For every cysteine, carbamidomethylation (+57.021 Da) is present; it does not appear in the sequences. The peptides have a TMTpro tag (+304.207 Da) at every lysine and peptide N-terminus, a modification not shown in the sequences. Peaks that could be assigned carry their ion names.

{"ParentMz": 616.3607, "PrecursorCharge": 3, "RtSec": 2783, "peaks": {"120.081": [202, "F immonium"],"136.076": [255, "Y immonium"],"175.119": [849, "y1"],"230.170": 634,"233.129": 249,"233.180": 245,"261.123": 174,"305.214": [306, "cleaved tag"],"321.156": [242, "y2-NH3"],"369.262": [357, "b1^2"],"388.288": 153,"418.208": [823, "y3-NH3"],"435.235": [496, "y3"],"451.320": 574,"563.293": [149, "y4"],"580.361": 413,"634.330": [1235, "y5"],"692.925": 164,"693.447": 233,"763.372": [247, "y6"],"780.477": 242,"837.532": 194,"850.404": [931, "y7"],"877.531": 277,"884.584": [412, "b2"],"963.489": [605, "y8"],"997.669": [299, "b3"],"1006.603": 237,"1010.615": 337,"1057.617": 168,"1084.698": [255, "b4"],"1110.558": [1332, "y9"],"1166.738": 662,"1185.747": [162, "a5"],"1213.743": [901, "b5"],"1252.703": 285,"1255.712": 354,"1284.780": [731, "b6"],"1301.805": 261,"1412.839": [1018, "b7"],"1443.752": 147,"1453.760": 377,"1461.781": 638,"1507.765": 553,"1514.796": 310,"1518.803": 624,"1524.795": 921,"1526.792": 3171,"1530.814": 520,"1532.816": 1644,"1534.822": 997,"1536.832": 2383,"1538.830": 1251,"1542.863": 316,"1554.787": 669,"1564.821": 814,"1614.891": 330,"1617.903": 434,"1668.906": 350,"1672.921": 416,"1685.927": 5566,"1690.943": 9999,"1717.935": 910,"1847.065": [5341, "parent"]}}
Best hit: KFISEAQPYR
Estimated confidence: firm, 99%
PTMs: only the fixed ones | Elemental formula: C73[13C]14H137N17[15N]4O22 | Monoisotopic mass: 1846.0598 Da | Share of listed intensity explained: 30% | Backbone bonds with an ion: 8 of 9 | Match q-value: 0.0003 | Residues the ladder does not order: P8-Y9

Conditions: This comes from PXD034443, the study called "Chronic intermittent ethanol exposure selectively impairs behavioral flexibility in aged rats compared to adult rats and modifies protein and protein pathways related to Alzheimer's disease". The sample was prepared from Rattus norvegicus. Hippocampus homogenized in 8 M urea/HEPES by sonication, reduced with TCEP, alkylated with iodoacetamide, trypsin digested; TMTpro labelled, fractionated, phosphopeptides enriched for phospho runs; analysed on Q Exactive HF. Conditions of this sample: material: hippocampus; time: young adult (8 weeks old at start); tmt mix: ethanol gavage and water gavage rats; fraction: 15. Proteins were proteolysed with trypsin. Instrument: Q Exactive HF.